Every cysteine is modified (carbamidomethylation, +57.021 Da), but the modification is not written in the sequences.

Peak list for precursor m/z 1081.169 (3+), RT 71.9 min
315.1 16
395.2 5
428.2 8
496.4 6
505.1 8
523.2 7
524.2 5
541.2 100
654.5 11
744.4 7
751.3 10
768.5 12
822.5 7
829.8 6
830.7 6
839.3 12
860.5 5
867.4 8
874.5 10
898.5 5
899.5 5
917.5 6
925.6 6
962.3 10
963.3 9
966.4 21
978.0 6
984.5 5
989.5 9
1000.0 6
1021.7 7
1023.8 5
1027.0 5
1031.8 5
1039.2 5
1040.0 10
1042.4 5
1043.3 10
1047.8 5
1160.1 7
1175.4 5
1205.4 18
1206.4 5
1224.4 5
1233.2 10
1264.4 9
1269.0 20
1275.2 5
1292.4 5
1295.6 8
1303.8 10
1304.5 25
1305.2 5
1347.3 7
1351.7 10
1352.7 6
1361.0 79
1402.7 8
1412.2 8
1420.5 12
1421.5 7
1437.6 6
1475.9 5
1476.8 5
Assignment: DMAAQARAFNESQKQATETKEEAAITEESG - 0.90
Modified residues: none; Chemical formula: C132H213N39O54S; Theoretical neutral mass: 3240.4841 Da; Intensity explained: 42%; Cleavages seen: 13 of 29; From protein: Nascent polypeptide-associated complex subunit alpha (egd2, P87147); Residues: 80-109; Organism: Schizosaccharomyces pombe; Precursor neutral mass: 3240.485 Da; Residues whose order the peaks leave open: D1-R7, A8-F9, N10-E11, K14-Q15, T17-E18, K20-E22, T26-G30
Identified fragments: 744.4 is b7, 839.3 is b15++, 874.5 is b16++, 962.3 is b9, 966.4 is y18-H2O++, 989.5 is b18++, 1040.0 is b19++, 1205.4 is b11, 1206.4 is b11 isotope, 1233.2 is b22++, 1264.4 is y12, 1269.0 is b23++, 1292.4 is b12, 1295.6 is b24-NH3++ or b24-H2O++, 1304.5 is b24++, 1351.7 is b25-H2O++, 1361.0 is b25++, 1420.5 is b13, 1421.5 is b13 isotope

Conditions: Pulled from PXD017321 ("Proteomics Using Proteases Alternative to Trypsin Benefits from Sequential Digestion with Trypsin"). The sample derives from Schizosaccharomyces pombe OY26. Recorded for this sample: strain: oy26; material: whole cell lysate; extract: in-gel digest with AspN. Proteins were digested with Asp-N. Instrument and fragmentation method: LTQ Orbitrap Elite, CID. Fragment tolerance: 0.5 m/z.